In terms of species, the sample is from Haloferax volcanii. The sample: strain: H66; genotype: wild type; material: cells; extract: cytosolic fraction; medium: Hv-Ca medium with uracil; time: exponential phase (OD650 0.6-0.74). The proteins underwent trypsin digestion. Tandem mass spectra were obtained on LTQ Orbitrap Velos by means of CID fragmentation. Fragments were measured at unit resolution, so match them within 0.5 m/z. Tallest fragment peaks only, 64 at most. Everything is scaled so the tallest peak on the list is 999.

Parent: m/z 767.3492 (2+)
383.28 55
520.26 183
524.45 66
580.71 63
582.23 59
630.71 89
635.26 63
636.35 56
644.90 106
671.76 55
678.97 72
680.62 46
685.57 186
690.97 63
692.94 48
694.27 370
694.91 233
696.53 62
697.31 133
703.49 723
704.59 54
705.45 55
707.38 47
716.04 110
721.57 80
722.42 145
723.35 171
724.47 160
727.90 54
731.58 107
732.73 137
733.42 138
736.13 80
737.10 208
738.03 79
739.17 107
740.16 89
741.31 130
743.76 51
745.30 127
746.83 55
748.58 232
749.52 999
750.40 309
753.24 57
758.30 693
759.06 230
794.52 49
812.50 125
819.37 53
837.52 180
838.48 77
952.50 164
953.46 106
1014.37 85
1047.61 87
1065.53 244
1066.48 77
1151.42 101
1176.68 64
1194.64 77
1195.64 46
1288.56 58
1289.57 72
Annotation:
* 383.28 = y3
* 520.26 = y4
* 635.26 = y5
* 722.42 = y6
* 837.52 = y7
* 952.50 = y8
* 1065.53 = y9
* 1194.64 = y10
* 703.49 = y12²⁺
* 582.23 = b6
* 697.31 = b7
* 812.50 = b8
* 1014.37 = b10
* 1151.42 = b11
* 1288.56 = b12
* 644.90 = b12²⁺
* 705.45 = y6-NH3
* 819.37 = y7-H2O
* 1047.61 = y9-H2O
* 1176.68 = y10-H2O
* 794.52 = b8-H2O
* 694.27 = b13²⁺ or y12-H2O²⁺
* 758.30 = p-H2O²⁺
* 838.48 = y7 isotope
* 953.46 = y8 isotope
* 1066.48 = y9 isotope
* 1195.64 = y10 isotope
Rank 1: AGPNELDDSDHHVK
How sure: confident, 99%
Could also be: none
Modified residues: none; Molecular formula: C63H96N20O25; Calculated monoisotopic mass: 1532.6855 Da; Intensity explained: 46%; Bonds covered: 10 of 13; Protein match: HGPRTase-like protein 1 (HVO_1072, D4GVR1); Neutral mass: 1532.684 Da; Stretches of unproven order: A1-G2, P3-N4, V13-K14